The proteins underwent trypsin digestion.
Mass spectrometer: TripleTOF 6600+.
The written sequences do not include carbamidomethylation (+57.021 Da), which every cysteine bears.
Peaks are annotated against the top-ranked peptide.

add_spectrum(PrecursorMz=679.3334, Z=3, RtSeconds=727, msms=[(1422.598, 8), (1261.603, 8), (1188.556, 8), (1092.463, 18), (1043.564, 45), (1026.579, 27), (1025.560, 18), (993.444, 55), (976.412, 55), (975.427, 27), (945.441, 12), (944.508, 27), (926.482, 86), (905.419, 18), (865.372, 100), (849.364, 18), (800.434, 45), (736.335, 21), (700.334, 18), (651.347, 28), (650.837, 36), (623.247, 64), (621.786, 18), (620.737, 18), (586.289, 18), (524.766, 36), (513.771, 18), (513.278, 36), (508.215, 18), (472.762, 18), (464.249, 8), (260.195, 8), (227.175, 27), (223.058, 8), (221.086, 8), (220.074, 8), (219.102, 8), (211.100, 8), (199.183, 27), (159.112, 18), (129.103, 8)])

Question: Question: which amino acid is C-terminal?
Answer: Lysine, i.e. K.

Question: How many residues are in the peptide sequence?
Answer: Residue count: 18.

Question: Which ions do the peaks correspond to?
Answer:
y4	508.215
y5	623.247
y6	736.335
y7	865.372
y8	993.444
y13	1422.598
y16^2+	905.419
b2	227.175
b7	800.434
b9	944.508
b10	1043.564
b12^2+	650.837
b17^2+	945.441
y1-H2O	129.103
y8-H2O	975.427
y8-NH3	976.412
b9-H2O	926.482
b10-H2O	1025.560
b10-H2O^2+	513.278
a2	199.183

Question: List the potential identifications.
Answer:
- IILHHADGSVQELDCSNK (very high, 99%)

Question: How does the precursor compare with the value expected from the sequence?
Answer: The error is -0.5 ppm, given a calculated m/z of 679.3337.

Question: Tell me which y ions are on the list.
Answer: y4, y5, y6, y7, y8, y13 and y16.